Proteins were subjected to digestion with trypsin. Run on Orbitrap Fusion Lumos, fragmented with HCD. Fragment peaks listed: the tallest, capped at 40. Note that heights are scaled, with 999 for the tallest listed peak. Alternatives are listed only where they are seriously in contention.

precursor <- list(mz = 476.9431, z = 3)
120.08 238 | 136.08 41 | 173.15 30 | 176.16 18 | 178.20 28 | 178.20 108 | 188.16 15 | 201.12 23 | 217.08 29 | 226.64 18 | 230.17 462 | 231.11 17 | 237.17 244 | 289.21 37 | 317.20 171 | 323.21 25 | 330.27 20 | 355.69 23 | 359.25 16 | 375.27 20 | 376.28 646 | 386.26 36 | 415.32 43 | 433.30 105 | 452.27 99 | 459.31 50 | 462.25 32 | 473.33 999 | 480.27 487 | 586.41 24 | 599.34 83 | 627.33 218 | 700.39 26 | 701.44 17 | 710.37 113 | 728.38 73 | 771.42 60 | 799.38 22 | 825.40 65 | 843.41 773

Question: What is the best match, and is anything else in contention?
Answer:
1) [+229.1629]-SYFTDLPK[+229.1629] (near certain, 99%)

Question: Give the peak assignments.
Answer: y2 = 473.33, b5 = 843.41, y1 = 376.28, b2 = 480.27, tag ion = 230.17, y2(2+) = 237.17, immonium F = 120.08, b3 = 627.33, b1 = 317.20, b4-18 = 710.37, a2 = 452.27, a3 = 599.34, b4 = 728.38, b5-18 = 825.40, immonium Y = 136.08, a1 = 289.21, b2-18 = 462.25, int(TD) = 217.08, a4 = 700.39, y3 = 586.41, y4 = 701.44, y1-17 = 359.25

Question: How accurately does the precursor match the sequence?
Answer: The m/z should be 476.9428 in theory, so the error is +0.6 ppm.

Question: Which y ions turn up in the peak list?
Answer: y1, y2, y3 and y4.

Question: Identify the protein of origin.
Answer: Lanosterol synthase (Lss, Q8BLN5), residues 63 to 70.

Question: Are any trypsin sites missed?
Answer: None.